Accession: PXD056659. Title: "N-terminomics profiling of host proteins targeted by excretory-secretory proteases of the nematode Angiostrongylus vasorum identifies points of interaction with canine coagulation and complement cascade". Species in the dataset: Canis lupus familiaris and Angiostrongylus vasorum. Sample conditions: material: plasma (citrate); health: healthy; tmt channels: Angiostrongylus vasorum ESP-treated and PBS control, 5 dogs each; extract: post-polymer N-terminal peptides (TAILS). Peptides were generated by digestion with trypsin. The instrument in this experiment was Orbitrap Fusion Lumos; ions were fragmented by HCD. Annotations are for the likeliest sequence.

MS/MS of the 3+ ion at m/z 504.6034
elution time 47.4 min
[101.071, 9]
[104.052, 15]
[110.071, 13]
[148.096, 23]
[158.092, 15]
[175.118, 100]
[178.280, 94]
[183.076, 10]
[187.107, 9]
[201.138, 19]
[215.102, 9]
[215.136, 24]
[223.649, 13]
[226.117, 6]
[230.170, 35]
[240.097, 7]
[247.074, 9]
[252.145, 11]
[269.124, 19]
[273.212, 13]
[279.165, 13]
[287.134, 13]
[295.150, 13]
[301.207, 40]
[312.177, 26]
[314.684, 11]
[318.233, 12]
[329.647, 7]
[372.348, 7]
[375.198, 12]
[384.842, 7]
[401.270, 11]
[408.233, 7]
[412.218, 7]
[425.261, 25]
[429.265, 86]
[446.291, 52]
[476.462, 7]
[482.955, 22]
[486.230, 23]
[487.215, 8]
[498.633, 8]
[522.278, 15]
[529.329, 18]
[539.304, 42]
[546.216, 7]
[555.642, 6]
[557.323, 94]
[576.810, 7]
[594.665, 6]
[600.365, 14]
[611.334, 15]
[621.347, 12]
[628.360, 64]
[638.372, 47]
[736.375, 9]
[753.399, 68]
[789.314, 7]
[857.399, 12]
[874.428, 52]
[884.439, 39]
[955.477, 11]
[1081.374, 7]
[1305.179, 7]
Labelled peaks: y1 (175.118) | y2 (312.177) | y3 (425.261) | y4 (539.304) | y5 (638.372) | y6 (753.399) | y7 (884.439) | y8 (955.477) | b1 (301.207) | b2 (429.265) | b3 (557.323) | b4 (628.360) | b6 (874.428) | y1-NH3 (158.092) | y2-NH3 (295.150) | y3-NH3 (408.233) | y4-NH3 (522.278) | y5-NH3 (621.347) | y6-NH3 (736.375) | b4-NH3 (611.334) | b6-NH3 (857.399) | a1 (273.212) | a2 (401.270) | a3 (529.329) | a4 (600.365) | internal-DV-CO (187.107) | internal-DV (215.102) | internal-MD (247.074) | Imm-Q (101.071) | Imm-M (104.052) | Imm-H (110.071) | tag ion (230.170)
Interpretation: [+229.1629]-AQQAMDVNLHR
Est. probability: 0.99
Not ruled out: -
Modifications: a TMT 6/10/11-plex tag on the N-terminus
Elemental formula: C60[13C]4H107N20[15N]O19S
Calculated mass: 1510.7877 Da
Bonds covered: 10 of 10
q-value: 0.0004
From protein: Clusterin (CLU, P25473)
Location: 253-263
Precursor neutral mass: 1510.788 Da
Specificity: one end was not made by the enzyme